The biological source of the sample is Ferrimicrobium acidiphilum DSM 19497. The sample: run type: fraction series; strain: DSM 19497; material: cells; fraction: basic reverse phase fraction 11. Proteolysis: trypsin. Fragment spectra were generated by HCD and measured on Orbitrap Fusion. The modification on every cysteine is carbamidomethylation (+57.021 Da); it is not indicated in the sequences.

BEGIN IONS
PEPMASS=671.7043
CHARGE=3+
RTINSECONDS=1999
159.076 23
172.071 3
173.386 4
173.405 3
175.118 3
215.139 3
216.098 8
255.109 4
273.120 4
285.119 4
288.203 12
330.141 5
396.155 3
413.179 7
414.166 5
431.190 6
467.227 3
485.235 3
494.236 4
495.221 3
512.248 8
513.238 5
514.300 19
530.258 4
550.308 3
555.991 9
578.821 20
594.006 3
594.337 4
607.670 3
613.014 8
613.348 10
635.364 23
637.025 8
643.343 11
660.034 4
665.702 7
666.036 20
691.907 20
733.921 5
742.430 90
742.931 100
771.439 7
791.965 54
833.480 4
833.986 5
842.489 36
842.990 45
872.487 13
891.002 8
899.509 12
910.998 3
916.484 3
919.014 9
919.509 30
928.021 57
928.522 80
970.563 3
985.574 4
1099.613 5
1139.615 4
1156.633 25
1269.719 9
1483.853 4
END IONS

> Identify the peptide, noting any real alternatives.
SAGNTVTLIGNLTKEPELR
Assignment confidence: 99%

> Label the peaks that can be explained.
159.076 b2
172.071 internal GN
175.118 y1
215.139 internal TL
216.098 b3
255.109 internal GNT-H2O
273.120 internal GNT
288.203 y2
330.141 b4
413.179 b5-H2O
414.166 b5-NH3
431.190 b5
512.248 b6-H2O
514.300 y4
530.258 b6
550.308 y9 2+
578.821 y10 2+
635.364 y11 2+
643.343 y5
665.702 precursor-H2O 3+
666.036 precursor-NH3 3+
691.907 y12 2+
733.921 y13-NH3 2+
742.430 y13 2+
742.931 y13 2+ iso1
771.439 y6
791.965 y14 2+
833.480 y15-H2O 2+
833.986 y15-H2O 2+ iso1
842.489 y15 2+
842.990 y15 2+ iso1
872.487 y7
891.002 y16-NH3 2+
899.509 y16 2+
910.998 b18-H2O 2+
919.014 y17-H2O 2+
919.509 y17-NH3 2+
928.021 y17 2+
928.522 y17 2+ iso1
985.574 y8
1099.613 y9
1139.615 y10-NH3
1156.633 y10
1269.719 y11
1483.853 y13

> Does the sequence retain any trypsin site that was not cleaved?
It contains 1, located after K14.